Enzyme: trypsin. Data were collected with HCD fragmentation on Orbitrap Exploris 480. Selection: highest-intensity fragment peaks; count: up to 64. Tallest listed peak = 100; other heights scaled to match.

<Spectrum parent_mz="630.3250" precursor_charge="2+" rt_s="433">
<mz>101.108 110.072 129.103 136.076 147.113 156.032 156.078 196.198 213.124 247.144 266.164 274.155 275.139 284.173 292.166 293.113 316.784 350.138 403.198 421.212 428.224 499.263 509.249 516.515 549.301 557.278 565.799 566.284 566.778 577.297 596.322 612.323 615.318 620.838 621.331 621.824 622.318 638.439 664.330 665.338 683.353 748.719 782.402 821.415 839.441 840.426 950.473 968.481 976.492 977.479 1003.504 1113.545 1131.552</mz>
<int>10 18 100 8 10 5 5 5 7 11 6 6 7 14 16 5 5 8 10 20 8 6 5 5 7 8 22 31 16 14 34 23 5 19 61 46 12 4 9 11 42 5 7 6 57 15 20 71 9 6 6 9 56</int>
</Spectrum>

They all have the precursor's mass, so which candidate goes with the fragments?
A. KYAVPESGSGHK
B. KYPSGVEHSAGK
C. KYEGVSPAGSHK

KYEGVSPAGSHK, listed as C.

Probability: 99%
Annotation: {"a1": 101.11, "H immonium": 110.07, "y1-H2O": 129.10, "Y immonium": 136.08, "y1": 147.11, "y2-H2O": 266.16, "b2-H2O": 274.16, "b2-NH3": 275.14, "y2": 284.17, "b2": 292.17, "int(YE)": 293.11, "int(YEG)": 350.14, "b3-H2O": 403.20, "b3": 421.21, "y4": 428.22, "y5": 499.26, "b11^2": 557.28, "y11^2": 566.28, "b5": 577.30, "y6": 596.32, "b6": 664.33, "y7-H2O": 665.34, "y7": 683.35, "y8": 782.40, "y9-H2O": 821.42, "y9": 839.44, "y10-H2O": 950.47, "y10": 968.48, "b10": 976.49, "b11": 1113.55, "y11": 1131.55}